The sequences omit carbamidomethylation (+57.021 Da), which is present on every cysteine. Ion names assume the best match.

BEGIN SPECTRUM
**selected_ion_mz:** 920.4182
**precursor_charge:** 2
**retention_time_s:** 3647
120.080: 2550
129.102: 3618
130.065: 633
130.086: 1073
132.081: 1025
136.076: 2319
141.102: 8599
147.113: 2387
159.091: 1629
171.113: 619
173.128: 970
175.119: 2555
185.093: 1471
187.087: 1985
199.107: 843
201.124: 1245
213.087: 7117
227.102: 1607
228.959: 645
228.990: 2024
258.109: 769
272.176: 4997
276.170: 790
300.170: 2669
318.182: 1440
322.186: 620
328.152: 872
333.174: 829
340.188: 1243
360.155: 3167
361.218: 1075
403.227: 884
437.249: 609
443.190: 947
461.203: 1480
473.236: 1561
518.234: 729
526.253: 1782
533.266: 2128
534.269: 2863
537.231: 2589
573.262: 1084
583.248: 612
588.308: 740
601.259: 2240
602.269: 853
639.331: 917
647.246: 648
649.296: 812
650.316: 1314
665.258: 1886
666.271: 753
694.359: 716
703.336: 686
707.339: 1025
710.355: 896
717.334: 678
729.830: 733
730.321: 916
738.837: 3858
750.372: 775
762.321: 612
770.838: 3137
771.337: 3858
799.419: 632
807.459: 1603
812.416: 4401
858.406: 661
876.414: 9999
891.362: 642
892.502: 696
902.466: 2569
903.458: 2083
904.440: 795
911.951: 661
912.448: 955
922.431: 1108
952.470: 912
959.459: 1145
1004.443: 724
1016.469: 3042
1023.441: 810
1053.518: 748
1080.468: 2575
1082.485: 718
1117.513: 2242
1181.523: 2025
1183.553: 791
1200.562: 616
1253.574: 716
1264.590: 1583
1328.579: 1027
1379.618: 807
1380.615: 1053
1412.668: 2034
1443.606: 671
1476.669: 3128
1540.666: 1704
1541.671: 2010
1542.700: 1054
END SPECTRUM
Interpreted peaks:
147.11 → y1+ +K
333.17 → y3+ +GE
537.23 → y5+ +GM(+15.99)
650.32 → y6+ +I
876.41 → y8+ +PE
1023.44 → y9+ +M(+15.99)
1080.47 → y10+ +G
1181.52 → y11+ +T
1328.58 → y12+ +F
1443.61 → y13+ +D
1540.67 → y14+ +P
770.84 → y14++
300.17 → b2+ +LW
129.10 → y1-H2O+
130.09 → y1-NH3+
473.24 → y5-CH4SO+
762.32 → y7-NH3+
812.42 → y8-CH4SO+
858.41 → y8-H2O+
1016.47 → y10-CH4SO+
1117.51 → y11-CH4SO+
1264.59 → y12-CH4SO+
1379.62 → y13-CH4SO+
1476.67 → y14-CH4SO+
738.84 → y14-CH4SO++
272.18 → a2+
340.19 → PEI internal
360.16 → PDF internal
461.20 → PDFT internal
665.26 → PDFTGM(+15.99) internal
120.08 → F immonium
159.09 → W immonium
771.34 → y14++ isotope
1380.62 → y13-CH4SO+ isotope
1541.67 → y14+ isotope
Best hit: LWPDFTGM(+15.99)PEIGM(+15.99)GEK - confident
Mods: oxidation on M8 and oxidation on M13
Monoisotopic mass: 1838.8219 Da
Mass error: -0.0 ppm
Explained intensity: 49%
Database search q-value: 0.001

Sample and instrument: Conditions of this sample: organism: Metallosphaera javensis and Candidatus Micrarchaeota ARM-1; material: whole cells; treatment: co-culture with symbiont ARM-1. The protease used was trypsin. Instrument: Orbitrap Exploris 480 (fragmentation by HCD).